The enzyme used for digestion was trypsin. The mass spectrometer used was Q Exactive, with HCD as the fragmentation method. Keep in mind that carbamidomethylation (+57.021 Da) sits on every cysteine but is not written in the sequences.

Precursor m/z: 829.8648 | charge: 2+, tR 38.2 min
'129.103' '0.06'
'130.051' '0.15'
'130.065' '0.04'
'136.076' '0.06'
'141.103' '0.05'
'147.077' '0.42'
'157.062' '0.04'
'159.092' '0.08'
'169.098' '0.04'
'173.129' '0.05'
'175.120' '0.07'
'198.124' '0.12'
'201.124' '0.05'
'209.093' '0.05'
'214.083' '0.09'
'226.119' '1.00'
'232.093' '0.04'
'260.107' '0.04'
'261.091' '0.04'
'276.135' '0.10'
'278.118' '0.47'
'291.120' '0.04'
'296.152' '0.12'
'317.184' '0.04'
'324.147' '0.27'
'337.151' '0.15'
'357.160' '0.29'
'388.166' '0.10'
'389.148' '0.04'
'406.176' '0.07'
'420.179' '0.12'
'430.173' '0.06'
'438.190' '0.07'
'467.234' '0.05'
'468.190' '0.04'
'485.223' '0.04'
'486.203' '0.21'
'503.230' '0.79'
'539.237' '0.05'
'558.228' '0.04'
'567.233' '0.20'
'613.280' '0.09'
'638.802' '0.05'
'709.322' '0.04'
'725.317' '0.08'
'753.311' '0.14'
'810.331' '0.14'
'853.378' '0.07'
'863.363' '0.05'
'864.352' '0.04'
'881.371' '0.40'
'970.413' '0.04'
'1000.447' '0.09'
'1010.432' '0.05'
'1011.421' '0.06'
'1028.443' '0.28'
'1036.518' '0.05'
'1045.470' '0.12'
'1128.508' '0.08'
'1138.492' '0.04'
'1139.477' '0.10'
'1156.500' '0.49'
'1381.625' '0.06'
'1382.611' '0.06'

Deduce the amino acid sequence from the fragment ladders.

The precursor's neutral mass is 1657.715 Da, given m/z 829.8648 and charge 2+.

y series, read from the C-terminus, starting from water plus a proton (19.018):
y1 147.077: +128.059 = Q
y2 278.118: +131.041 = M
y3 406.176: +128.058 = Q
y4 503.230: +97.054 = P
Subtract the last y ion from the whole peptide (MH+): 1155.49 = residues not identified by this step

Stepping through the b ions from the N-terminus, beginning from a proton (1.007):
b2 324.147: +323.140 = possibly H + W (order not shown)
b3 438.190: +114.043 = N
b4 567.233: +129.043 = E
b5 753.311: +186.078 = W
b6 810.331: +57.020 = G
b7 881.371: +71.040 = A
b8 1028.443: +147.072 = F
b9 1156.500: +128.057 = Q

Partial sequence: [323.140]NEWGAFQPQMQ.

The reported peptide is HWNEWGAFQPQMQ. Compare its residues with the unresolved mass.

HW weighs 323.138, for the gap of 323.140.
The whole peptide comes to 1657.710 Da, against 1657.715 measured.

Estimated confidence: secure, 99%
Fragment ions: 226.119 -> int. QP; 503.230 -> y(4); 1156.500 -> b(9); 278.118 -> y(2); 147.077 -> y(1); 881.371 -> b(7); 357.160 -> int. PQM; 1028.443 -> b(8); 324.147 -> b(2); 486.203 -> y(4)-NH3; 567.233 -> b(4); 130.051 -> y(1)-NH3; 810.331 -> b(6); 753.311 -> b(5); 296.152 -> a(2); 198.124 -> int. QP-CO; 420.179 -> b(3)-H2O; 276.135 -> int. FQ; 1139.477 -> b(9)-NH3; 388.166 -> y(3)-H2O; 1000.447 -> a(8); 725.317 -> a(5); 1128.508 -> a(9); 159.092 -> W immonium; 853.378 -> a(7); 406.176 -> y(3); 438.190 -> b(3); 430.173 -> int. WNE; 1011.421 -> b(8)-NH3; 539.237 -> a(4); 1010.432 -> b(8)-H2O; 863.363 -> b(7)-H2O; 864.352 -> b(7)-NH3; 261.091 -> y(2)-NH3; 485.223 -> y(4)-H2O; 389.148 -> y(3)-NH3; 1138.492 -> b(9)-H2O; 260.107 -> y(2)-H2O